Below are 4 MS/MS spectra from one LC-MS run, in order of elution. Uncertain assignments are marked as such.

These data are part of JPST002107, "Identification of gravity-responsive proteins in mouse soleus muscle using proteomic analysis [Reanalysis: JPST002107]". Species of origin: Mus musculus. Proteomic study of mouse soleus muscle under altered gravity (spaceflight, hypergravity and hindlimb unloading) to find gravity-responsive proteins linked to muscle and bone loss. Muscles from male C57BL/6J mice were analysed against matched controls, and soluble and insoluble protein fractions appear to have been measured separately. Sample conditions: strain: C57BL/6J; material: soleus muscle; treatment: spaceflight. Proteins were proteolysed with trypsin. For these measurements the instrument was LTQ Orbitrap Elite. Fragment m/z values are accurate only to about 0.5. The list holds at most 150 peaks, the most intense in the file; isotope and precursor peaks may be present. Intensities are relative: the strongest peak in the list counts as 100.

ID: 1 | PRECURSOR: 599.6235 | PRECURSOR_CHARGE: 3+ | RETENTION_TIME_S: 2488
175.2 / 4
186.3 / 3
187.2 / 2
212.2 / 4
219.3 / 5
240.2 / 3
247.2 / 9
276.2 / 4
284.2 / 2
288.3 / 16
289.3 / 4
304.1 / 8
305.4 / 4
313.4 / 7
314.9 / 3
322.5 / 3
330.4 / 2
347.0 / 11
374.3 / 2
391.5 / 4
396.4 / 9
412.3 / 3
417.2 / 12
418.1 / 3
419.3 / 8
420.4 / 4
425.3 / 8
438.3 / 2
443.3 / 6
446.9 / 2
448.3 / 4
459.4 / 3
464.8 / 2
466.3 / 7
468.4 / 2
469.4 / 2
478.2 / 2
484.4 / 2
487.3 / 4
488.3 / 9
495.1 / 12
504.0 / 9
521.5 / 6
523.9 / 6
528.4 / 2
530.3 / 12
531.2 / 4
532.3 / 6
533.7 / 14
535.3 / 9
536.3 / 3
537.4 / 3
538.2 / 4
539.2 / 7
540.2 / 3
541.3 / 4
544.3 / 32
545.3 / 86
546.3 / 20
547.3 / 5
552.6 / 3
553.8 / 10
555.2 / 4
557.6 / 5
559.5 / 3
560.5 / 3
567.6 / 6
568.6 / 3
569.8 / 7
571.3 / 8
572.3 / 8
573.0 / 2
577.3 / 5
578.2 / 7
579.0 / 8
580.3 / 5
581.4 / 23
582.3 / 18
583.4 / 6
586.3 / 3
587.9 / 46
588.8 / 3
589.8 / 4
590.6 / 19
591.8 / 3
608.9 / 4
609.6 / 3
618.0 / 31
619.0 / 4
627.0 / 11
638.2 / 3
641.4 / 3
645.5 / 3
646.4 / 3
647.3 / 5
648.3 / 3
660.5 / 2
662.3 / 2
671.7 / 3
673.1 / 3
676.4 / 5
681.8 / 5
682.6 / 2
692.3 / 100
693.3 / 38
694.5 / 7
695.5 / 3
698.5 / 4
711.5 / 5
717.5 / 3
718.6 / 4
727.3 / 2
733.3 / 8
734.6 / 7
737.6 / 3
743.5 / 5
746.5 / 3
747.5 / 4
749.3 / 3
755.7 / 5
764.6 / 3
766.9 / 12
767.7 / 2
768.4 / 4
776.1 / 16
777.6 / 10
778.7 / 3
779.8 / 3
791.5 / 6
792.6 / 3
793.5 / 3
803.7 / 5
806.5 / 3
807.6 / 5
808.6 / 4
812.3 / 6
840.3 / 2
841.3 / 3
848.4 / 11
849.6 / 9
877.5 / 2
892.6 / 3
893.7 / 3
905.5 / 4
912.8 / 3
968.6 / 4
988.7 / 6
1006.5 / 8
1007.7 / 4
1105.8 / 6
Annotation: y1 +R 175.2, y2 +L 288.3, y3 +E 417.2, y4 +A 488.3, y5 +G 545.3, y6 +M[+15.9949] 692.3, y7++ +V 396.4, y14++ 776.1, b2 +VF 247.2, b7 848.4, b9 +GT 1006.5, b9++ 504.0, b10++ +V 553.8, b11++ +M[+15.9949] 627.0, y14-H2O++ 766.9, b10-H2O++ 544.3, b11-H2O++ 618.0, y3 isotope 418.1, y5 isotope 546.3, y6 isotope 693.3, b9 isotope 1007.7
Assignment: VFDKES[+27.9949]NGTVM[+15.9949]GAELR
Probability: 0.75
Competing matches: VFDK[+27.9949]ESNGTVM[+15.9949]GAELR, probability 0.10

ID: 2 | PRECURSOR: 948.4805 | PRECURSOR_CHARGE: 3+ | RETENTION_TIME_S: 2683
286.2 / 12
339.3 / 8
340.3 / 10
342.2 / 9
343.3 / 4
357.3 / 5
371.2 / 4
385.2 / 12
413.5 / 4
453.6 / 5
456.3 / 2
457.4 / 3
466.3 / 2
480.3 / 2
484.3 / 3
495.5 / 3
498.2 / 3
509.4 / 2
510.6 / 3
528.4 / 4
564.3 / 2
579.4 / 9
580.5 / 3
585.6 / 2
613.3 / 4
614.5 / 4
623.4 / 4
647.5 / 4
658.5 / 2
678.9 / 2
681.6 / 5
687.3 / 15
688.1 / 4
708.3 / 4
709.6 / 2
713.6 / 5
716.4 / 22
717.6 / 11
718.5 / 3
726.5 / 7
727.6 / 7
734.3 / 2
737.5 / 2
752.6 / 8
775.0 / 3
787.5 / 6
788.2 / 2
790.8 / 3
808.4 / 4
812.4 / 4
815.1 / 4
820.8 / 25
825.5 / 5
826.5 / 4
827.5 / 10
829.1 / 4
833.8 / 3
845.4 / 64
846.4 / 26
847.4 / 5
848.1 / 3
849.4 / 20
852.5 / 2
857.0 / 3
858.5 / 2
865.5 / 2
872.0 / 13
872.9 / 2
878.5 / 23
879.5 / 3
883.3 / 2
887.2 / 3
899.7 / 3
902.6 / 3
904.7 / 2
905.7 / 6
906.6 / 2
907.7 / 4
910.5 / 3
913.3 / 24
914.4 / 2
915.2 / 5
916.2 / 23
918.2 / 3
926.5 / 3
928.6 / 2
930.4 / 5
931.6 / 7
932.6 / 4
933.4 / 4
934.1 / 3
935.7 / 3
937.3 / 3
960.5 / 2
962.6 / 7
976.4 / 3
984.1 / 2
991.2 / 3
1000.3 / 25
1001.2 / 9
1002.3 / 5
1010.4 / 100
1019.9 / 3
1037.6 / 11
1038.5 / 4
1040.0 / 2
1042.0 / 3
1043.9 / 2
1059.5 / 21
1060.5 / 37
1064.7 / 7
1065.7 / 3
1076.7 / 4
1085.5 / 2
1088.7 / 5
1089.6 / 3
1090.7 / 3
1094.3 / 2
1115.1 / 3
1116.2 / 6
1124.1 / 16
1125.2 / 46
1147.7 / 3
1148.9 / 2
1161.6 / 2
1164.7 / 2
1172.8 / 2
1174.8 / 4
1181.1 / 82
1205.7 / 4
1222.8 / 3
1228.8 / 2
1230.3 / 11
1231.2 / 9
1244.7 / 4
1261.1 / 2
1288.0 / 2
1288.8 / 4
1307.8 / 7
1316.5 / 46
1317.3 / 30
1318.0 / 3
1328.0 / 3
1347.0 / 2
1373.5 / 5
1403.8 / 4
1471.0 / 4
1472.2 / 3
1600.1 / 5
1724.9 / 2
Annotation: y5 579.4, y6 +H 716.4, y7 +E 845.4, y10 +RQD 1244.7, y11 +E 1373.5, y11++ 687.3, y15++ 913.3, y16++ +H[+57.0215] 1010.4, y17++ +V 1059.5, y19++ +IE 1181.1, y20++ +V 1230.3, y22++ +GD 1316.5, b4 385.2, b5 +V 484.3, b7 +IE 726.5, b8 +V 825.5, b10 +H[+57.0215]G 1076.7, b15++ 878.5, b17++ +QD 1000.3, y7-H2O 827.5, y22-H2O+++ 872.0, y13++ or y20+++ 820.8, y18++ or b19-H2O++ 1124.1, y5 isotope 580.5, y6 isotope 717.6, y7 isotope 846.4
Assignment: VLGDVIEVH[+57.0215]GKHEERQDEHGFISR
Probability: 0.50
Competing matches: VLGDVIEVHGK[+57.0215]HEERQDEHGFISR, probability 0.15

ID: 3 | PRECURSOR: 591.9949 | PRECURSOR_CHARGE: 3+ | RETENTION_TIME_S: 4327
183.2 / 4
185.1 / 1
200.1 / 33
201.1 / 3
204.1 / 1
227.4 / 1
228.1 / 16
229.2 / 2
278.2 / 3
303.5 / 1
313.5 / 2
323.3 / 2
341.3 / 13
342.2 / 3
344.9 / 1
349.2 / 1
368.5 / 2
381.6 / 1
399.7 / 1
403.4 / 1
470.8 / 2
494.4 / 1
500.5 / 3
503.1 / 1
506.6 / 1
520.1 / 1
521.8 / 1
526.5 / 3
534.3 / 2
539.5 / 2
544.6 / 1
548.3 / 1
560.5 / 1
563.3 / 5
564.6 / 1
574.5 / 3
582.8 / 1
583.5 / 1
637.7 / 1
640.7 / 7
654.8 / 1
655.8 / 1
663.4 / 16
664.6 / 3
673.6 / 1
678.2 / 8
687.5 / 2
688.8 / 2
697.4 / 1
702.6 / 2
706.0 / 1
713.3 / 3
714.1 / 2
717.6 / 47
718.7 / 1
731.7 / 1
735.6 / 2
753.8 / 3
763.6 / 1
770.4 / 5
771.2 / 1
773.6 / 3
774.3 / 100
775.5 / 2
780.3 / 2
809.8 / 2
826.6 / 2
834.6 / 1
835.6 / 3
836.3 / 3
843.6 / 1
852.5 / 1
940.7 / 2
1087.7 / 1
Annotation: -
Assignment: no peptide assigned

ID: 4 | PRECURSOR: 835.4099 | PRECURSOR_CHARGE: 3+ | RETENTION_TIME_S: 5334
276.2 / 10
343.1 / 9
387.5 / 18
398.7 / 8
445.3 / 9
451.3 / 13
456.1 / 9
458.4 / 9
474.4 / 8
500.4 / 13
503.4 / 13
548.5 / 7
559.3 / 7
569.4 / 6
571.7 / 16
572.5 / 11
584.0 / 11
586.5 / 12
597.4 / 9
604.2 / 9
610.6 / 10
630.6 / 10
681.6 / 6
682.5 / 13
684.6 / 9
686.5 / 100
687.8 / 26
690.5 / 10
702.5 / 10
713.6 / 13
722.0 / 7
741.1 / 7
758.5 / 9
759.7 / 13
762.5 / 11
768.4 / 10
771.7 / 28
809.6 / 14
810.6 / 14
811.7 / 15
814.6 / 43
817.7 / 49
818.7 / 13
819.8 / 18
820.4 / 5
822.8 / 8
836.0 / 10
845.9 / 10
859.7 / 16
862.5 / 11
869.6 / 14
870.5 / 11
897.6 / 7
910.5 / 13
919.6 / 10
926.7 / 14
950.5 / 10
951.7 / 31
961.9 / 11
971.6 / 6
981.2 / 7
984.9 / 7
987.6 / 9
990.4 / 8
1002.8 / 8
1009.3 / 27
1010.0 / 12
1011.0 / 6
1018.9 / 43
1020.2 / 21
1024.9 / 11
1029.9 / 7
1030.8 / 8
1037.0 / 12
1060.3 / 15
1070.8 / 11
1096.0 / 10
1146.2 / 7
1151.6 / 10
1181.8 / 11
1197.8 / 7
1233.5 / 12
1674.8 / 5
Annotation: y3 +LVR 387.5, y4 +I 500.4, y5 +A 571.7, y6 +N[+0.9840] 686.5, y7 +Q 814.6, y8 +F 961.9, y9 +G 1018.9, y10 +Y 1181.8, y12++ +GE 684.6, y13++ +L 741.1, y15++ +EK 869.6, b5 604.2, b9++ 569.4, b14++ 845.9, b4-NH3 474.4
Assignment: TNC[+57.0215]DLYEKLGEYGFQN[+0.9840]AILVR
Probability: 0.85
Competing matches: TNC[+57.0215]DLYEKLGEYGFQ[+0.9840]NAILVR, probability 0.10